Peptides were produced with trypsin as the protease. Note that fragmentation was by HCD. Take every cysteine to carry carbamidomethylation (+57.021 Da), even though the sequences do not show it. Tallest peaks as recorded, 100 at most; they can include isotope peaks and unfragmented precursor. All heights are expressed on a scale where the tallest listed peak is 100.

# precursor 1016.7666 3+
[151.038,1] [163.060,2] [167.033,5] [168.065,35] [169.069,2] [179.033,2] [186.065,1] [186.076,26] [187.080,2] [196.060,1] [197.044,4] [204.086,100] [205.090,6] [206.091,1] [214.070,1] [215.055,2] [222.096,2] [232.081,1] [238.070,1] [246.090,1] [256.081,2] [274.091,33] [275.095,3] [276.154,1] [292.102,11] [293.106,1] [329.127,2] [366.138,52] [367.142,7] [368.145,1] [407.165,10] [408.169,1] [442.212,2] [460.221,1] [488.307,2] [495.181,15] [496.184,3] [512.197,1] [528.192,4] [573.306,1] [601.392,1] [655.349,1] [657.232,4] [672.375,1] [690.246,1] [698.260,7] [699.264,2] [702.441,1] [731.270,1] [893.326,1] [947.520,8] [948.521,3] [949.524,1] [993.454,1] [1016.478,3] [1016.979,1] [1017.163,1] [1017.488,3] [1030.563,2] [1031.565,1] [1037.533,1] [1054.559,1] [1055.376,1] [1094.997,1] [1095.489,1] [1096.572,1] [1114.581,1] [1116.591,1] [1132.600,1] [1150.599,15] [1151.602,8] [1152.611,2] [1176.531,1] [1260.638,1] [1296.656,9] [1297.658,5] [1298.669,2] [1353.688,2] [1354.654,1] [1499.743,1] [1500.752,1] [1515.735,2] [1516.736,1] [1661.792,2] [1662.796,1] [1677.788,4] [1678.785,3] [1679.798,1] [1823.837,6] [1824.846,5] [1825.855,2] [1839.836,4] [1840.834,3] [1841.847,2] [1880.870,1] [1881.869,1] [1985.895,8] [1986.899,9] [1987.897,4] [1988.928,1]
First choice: N(HexNAc5Hex4Fuc1NeuAc1)MTLLVEK [very likely]
Molecular formula: C122H206N16O70S; Bond coverage: 4 of 7; Stretches of unproven order: N1-M2, T3-L4, E7-K8
Peaks accounted for:
488.307	y4
702.441	y6
460.221	b4
573.306	b5
672.375	b6
329.127	b3-H2O
442.212	b4-H2O
168.065	HexNAc-2H2O
186.076	HexNAc-H2O
204.086	HexNAc
274.091	NeuAc-H2O
292.102	NeuAc
366.138	HexHexNAc
512.197	HexHexNAcFuc
528.192	Hex2HexNAc
657.232	HexHexNAcNeuAc
947.520	Y0
1150.599	Y1
1296.656	Y1+Fuc
1353.688	Y2
1499.743	Y2+Fuc
1515.735	Y3
1677.788	Y4
1839.836	Y5
169.069	HexNAc-2H2O isotope
187.080	HexNAc-H2O isotope
205.090	HexNAc isotope
206.091	HexNAc 2nd isotope
275.095	NeuAc-H2O isotope
293.106	NeuAc isotope
367.142	HexHexNAc isotope
368.145	HexHexNAc 2nd isotope
948.521	Y0 isotope
949.524	Y0 2nd isotope
1151.602	Y1 isotope
1152.611	Y1 2nd isotope
1297.658	Y1+Fuc isotope
1298.669	Y1+Fuc 2nd isotope
1500.752	Y2+Fuc isotope
1516.736	Y3 isotope
1678.785	Y4 isotope
1679.798	Y4 2nd isotope
1840.834	Y5 isotope
1841.847	Y5 2nd isotope